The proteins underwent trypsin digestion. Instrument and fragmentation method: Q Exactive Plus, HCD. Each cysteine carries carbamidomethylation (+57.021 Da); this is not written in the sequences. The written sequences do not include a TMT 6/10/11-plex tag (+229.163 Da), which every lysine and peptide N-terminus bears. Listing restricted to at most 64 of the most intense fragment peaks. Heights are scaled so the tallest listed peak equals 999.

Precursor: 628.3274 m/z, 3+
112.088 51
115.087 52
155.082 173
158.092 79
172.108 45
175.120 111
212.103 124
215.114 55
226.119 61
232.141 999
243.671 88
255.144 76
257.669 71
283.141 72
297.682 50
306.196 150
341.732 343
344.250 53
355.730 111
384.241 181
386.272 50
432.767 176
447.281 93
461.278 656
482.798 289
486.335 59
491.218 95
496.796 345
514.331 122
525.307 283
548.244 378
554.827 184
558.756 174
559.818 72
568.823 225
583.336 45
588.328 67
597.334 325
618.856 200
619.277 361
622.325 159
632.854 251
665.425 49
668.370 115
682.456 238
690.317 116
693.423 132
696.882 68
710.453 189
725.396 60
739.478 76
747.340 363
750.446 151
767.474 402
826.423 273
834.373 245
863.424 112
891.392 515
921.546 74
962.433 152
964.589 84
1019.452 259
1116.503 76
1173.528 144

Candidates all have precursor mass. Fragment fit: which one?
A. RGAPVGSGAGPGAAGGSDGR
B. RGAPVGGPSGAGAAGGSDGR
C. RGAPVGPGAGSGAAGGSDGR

C = RGAPVGPGAGSGAAGGSDGR.

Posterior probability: 99%
Matched peaks: imm. R-NH3 112.088; internal GP 155.082; y1-NH3 158.092; y1 175.120; internal GPG 212.103; y2-NH3 215.114; internal GAP 226.119; y2 232.141; b3(2+) 257.669; internal GPGA 283.141; b4-NH3(2+) 297.682; b4(2+) 306.196; b5(2+) 355.730; b6(2+) 384.241; b1 386.272; b7(2+) 432.767; b8(2+) 461.278; a3 486.335; y5 491.218; b9(2+) 496.796; b3 514.331; b10(2+) 525.307; y6 548.244; y14(2+) 558.756; b11-H2O(2+) 559.818; b11(2+) 568.823; b12-H2O(2+) 588.328; b12(2+) 597.334; y7 619.277; precursor-H2O(3+) 622.325; b13(2+) 632.854; b14(2+) 668.370; a5 682.456; y8 690.317; b5-NH3 693.423; b15(2+) 696.882; b5 710.453; b16(2+) 725.396; a6 739.478; y9 747.340; b6-NH3 750.446; b6 767.474; b18(2+) 826.423; y10 834.373; y11 891.392; b8 921.546; y12 962.433; y13 1019.452; y14 1116.503; y15 1173.528